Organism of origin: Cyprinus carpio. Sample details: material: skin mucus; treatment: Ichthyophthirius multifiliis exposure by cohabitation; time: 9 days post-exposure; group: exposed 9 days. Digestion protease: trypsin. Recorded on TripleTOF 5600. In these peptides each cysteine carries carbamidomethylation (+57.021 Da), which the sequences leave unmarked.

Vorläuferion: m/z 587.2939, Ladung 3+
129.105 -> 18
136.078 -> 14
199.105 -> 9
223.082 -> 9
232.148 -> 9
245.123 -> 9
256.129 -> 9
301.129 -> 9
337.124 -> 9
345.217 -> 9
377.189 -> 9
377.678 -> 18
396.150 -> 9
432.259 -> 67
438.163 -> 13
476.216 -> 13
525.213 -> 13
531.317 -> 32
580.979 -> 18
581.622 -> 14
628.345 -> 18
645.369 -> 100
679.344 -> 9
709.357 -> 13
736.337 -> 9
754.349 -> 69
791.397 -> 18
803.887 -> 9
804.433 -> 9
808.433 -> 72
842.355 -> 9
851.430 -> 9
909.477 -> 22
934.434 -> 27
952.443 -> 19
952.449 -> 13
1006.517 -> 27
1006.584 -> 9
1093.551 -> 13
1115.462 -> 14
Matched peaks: y4 (432.259), y6 +NV (645.369), y7 +Y (808.433), y8 +T (909.477), b7 (754.349), b7++ (377.678), b9 +PT (952.449), y6-NH3 (628.345), b7-H2O (736.337), b9-H2O (934.434), precursor-NH3+++ (581.622), int. PTYN (476.216), immonium Y (136.078)
Assignment: TKSHNGEPTYNVSIGR
Assignment confidence: highly likely
Alternatives: none in contention
PTMs: none | Chemical formula: C74H118N24O26 | Theoretical neutral mass: 1758.8649 Da | Intensity explained: 57% | Backbone bonds with an ion: 5 of 15 | Observed mass: 1758.860 Da